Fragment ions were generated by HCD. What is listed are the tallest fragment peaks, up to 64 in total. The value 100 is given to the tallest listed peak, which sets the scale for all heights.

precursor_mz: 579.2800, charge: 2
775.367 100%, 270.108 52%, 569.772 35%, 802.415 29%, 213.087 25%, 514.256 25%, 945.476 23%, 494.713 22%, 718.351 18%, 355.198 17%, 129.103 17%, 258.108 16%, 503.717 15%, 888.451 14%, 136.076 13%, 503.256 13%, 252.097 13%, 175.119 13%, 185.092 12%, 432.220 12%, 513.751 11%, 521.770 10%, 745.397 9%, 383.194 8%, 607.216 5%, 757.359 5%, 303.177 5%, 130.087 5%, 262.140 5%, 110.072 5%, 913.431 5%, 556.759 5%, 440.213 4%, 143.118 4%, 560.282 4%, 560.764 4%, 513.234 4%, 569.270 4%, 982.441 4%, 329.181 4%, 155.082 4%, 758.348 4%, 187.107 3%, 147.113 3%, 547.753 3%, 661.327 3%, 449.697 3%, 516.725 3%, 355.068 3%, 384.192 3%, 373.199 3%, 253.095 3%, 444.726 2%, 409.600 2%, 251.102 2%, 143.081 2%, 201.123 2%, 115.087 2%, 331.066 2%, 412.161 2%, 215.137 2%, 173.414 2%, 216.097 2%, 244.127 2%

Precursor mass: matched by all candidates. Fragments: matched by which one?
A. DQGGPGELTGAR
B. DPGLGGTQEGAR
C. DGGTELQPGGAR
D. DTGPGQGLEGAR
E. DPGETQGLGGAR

Final answer: B, DPGLGGTQEGAR. Ion types: b and y; matched: 3 for A, 15 for B, 3 for C, 4 for D and 8 for E.

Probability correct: 99%
Fragment annotation: 775.367 y8 | 270.108 b3 | 213.087 b2 | 945.476 y10 | 718.351 y7 | 355.198 a4 | 258.108 QE internal | 888.451 y9 | 252.097 b3-18 | 175.119 y1 | 185.092 a2 | 432.220 y4 | 521.770 y11^2 | 383.194 b4 | 757.359 y8-18 | 303.177 y3 | 440.213 b5 | 560.282 y5 | 329.181 LGGT internal | 155.082 PG internal | 758.348 y8-17 | 661.327 y6 | 444.726 y9^2 | 216.097 GGT internal